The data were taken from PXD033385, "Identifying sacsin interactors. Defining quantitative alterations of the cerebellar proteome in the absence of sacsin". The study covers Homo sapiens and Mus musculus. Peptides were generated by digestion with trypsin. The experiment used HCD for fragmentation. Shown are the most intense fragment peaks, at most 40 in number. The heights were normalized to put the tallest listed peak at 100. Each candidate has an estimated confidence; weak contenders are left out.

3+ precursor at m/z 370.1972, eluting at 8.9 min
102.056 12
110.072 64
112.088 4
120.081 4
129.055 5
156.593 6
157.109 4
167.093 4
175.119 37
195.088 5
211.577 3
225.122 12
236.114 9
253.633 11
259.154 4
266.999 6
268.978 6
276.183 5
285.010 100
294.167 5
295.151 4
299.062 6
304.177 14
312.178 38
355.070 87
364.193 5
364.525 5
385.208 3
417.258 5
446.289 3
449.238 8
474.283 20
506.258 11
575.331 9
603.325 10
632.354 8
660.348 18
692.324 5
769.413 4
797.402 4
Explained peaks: y(1) = 175.119; y(2) = 312.178; y(2)++ = 156.593; y(3) = 449.238; y(3)++ = 225.122; y(4) = 506.258; y(4)++ = 253.633; y(6) = 692.324; b(2) = 304.177; b(3) = 417.258; b(4) = 474.283; b(5) = 603.325; b(6) = 660.348; b(7) = 797.402; y(1)-H2O = 157.109; y(2)-H2O = 294.167; y(2)-NH3 = 295.151; a(2) = 276.183; a(4) = 446.289; a(5) = 575.331; a(6) = 632.354; a(7) = 769.413; p-H2O+++ = 364.193; p-NH3+++ = 364.525; internal GH-CO = 167.093; internal GH = 195.088; imm. E = 102.056; imm. H = 110.072; imm. R-NH3 = 112.088; imm. F = 120.081
Putative peptide: RFLGEGHHR, probability 0.99
Elemental formula: C48H73N19O12
Error: +1.0 ppm
Cleavages seen: 7 of 8
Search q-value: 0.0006
Taxon: Homo sapiens
Precursor neutral mass: 1107.570 Da
Order taken from the database: R1-F2